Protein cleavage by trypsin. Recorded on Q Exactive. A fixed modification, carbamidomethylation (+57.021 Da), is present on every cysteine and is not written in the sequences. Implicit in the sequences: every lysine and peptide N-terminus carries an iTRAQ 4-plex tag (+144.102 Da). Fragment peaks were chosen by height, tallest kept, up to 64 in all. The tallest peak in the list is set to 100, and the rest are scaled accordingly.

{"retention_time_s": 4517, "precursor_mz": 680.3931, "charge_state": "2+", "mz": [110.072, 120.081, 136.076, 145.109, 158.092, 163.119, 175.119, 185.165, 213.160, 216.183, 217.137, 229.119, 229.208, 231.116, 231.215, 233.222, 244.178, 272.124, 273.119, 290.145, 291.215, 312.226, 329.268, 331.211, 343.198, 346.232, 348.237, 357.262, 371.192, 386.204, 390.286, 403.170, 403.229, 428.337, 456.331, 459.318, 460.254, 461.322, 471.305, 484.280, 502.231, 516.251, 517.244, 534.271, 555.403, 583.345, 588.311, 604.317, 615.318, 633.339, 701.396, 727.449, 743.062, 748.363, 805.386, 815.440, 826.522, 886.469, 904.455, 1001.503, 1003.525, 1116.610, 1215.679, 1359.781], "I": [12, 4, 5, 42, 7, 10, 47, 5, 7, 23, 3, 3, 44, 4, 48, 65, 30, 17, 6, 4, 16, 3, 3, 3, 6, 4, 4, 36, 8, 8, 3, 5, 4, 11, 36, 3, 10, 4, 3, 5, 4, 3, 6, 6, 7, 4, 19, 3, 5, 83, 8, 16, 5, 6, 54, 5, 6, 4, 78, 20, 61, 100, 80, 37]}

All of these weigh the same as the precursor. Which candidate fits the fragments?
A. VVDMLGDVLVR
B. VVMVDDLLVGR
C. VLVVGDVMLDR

C, VLVVGDVMLDR. For the b and y ions, the match counts are 3 for A, 4 for B and 16 for C.

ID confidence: secure
Fragment annotation: tag ion 145.109, y1-NH3 158.092, y1 175.119, internal-LV-CO 185.165, internal-LV 213.160, a1 216.183, internal-LD 229.119, internal-VM 231.116, b1 244.178, internal-VGD 272.124, y2-NH3 273.119, y2 290.145, internal-LVV 312.226, a2 329.268, b2 357.262, internal-VVGD 371.192, y3-NH3 386.204, y3 403.229, a3 428.337, b3 456.331, y4-NH3 517.244, y4 534.271, b4 555.403, y5 633.339, b6 727.449, y6 748.363, y7 805.386, b7 826.522, y8 904.455, y9 1003.525, y10 1116.610, p 1359.781